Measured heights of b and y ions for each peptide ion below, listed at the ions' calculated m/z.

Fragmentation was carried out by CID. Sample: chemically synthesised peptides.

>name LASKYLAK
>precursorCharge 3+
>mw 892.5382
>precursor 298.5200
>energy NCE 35
| m/z | Rel. Int. | assignment |
| ----- | ----- | ----- |
| 147.113 | 2 | y1+ |
| 185.128 | 21 | b2+ |
| 200.631 | 2 | b4++ |
| 218.150 | 4 | y2+ |
| 247.652 | 7 | y4++ |
| 282.163 | 3 | b5++ |
| 311.700 | 2 | y5++ |
| 331.234 | 4 | y3+ |
| 338.705 | 2 | b6++ |
| 355.216 | 91 | y6++ |
| 390.734 | 100 | y7++ |
| 400.255 | 1 | b4+ |
| 494.297 | 4 | y4+ |

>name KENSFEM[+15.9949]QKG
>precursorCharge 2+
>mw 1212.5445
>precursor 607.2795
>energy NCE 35
| m/z | Rel. Int. | assignment |
| ----- | ----- | ----- |
| 204.134 | 11 | y2+ |
| 258.145 | 24 | b2+ |
| 304.639 | 3 | y5++ |
| 332.193 | 5 | y3+ |
| 368.169 | 2 | b6++ |
| 372.188 | 14 | b3+ |
| 421.689 | 3 | y7++ |
| 441.687 | 20 | b7++ |
| 459.220 | 14 | b4+ |
| 479.228 | 50 | y4+ |
| 543.232 | 21 | y9++ |
| 569.763 | 23 | b9++ |
| 735.331 | 62 | b6+ |
| 755.339 | 30 | y6+ |
| 842.371 | 36 | y7+ |
| 882.366 | 35 | b7+ |
| 956.414 | 73 | y8+ |
| 1010.425 | 88 | b8+ |
| 1085.457 | 100 | y9+ |

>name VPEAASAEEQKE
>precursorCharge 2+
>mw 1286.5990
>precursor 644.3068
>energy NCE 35
| m/z | Rel. Int. | assignment |
| ----- | ----- | ----- |
| 197.128 | 2 | b2+ |
| 276.155 | 6 | y2+ |
| 326.171 | 4 | b3+ |
| 397.208 | 5 | b4+ |
| 404.214 | 4 | y3+ |
| 468.245 | 9 | b5+ |
| 533.257 | 6 | y4+ |
| 546.246 | 1 | y10++ |
| 555.277 | 4 | b6+ |
| 570.780 | 3 | b11++ |
| 594.773 | 100 | y11++ |
| 626.314 | 7 | b7+ |
| 662.299 | 7 | y5+ |
| 733.336 | 10 | y6+ |
| 755.357 | 8 | b8+ |
| 820.368 | 29 | y7+ |
| 884.400 | 12 | b9+ |
| 891.405 | 21 | y8+ |
| 962.443 | 19 | y9+ |
| 1012.458 | 21 | b10+ |
| 1091.485 | 15 | y10+ |
| 1140.553 | 3 | b11+ |
| 1188.538 | 4 | y11+ |

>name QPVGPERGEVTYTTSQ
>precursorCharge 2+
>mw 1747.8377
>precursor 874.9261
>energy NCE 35
| m/z | Rel. Int. | assignment |
| ----- | ----- | ----- |
| 335.156 | 20 | y3+ |
| 436.204 | 70 | y4+ |
| 599.267 | 60 | y5+ |
| 700.315 | 100 | y6+ |
| 707.852 | 20 | b13++ |
| 712.836 | 60 | y13++ |
| 758.376 | 40 | b14++ |
| 762.370 | 20 | y14++ |
| 799.383 | 30 | y7+ |
| 801.892 | 60 | b15++ |
| 810.897 | 20 | y15++ |
| 950.469 | 20 | b9+ |
| 1049.537 | 50 | b10+ |
| 1141.548 | 10 | y10+ |
| 1150.585 | 30 | b11+ |
| 1313.648 | 50 | b12+ |
| 1414.696 | 10 | b13+ |
| 1424.665 | 40 | y13+ |
| 1523.734 | 10 | y14+ |

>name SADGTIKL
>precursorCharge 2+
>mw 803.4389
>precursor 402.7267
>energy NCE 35
| m/z | Rel. Int. | assignment |
| ----- | ----- | ----- |
| 132.102 | 18 | y1+ |
| 159.076 | 37 | b2+ |
| 260.197 | 14 | y2+ |
| 274.103 | 11 | b3+ |
| 323.692 | 8 | y6++ |
| 331.125 | 2 | b4+ |
| 337.179 | 25 | b7++ |
| 359.211 | 3 | y7++ |
| 373.281 | 9 | y3+ |
| 432.173 | 4 | b5+ |
| 474.329 | 5 | y4+ |
| 531.350 | 14 | y5+ |
| 545.257 | 25 | b6+ |
| 646.377 | 100 | y6+ |
| 673.352 | 47 | b7+ |
| 717.414 | 2 | y7+ |

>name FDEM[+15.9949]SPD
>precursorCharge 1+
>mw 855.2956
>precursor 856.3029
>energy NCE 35
| m/z | Rel. Int. | assignment |
| ----- | ----- | ----- |
| 318.130 | 2 | y3+ |
| 392.145 | 10 | b3+ |
| 465.165 | 7 | y4+ |
| 539.181 | 22 | b4+ |
| 594.208 | 6 | y5+ |
| 626.213 | 100 | b5+ |
| 709.234 | 3 | y6+ |
| 723.265 | 16 | b6+ |